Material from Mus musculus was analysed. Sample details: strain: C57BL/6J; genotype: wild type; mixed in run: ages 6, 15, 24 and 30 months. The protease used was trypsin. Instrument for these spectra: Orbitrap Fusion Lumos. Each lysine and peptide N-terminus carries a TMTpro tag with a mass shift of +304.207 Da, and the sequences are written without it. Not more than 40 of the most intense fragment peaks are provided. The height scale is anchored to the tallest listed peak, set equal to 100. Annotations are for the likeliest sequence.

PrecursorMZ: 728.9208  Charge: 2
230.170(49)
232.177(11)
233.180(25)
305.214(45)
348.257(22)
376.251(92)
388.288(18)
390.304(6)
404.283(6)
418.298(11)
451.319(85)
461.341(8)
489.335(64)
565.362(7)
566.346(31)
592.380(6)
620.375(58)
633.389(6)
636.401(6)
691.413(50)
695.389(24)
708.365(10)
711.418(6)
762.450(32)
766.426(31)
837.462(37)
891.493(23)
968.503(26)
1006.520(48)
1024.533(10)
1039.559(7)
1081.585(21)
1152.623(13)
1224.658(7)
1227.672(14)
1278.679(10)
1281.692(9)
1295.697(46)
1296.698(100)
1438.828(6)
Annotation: y1 = 451.319, y2 = 566.346, y3 = 695.389, y4 = 766.426, y5 = 837.462, y6 = 968.503, y7 = 1081.585, b1 = 376.251, b2 = 489.335, b3 = 620.375, b4 = 691.413, b5 = 762.450, b6 = 891.493, b7 = 1006.520, a1 = 348.257, a2 = 461.341, a3 = 592.380, whole tag = 305.214
Shortlist:
#1 ALMAAEDK | 99%
Mods: only the fixed ones | Molecular formula: C51[13C]14H111N11[15N]4O19S | Calculated mass: 1455.8252 Da | Matched intensity: 65% | Protein: Tropomyosin 1, alpha (Tpm1, Q8BP43) | Protein positions: 206-213 | Organism: Mus musculus | Precursor neutral mass: 1455.827 Da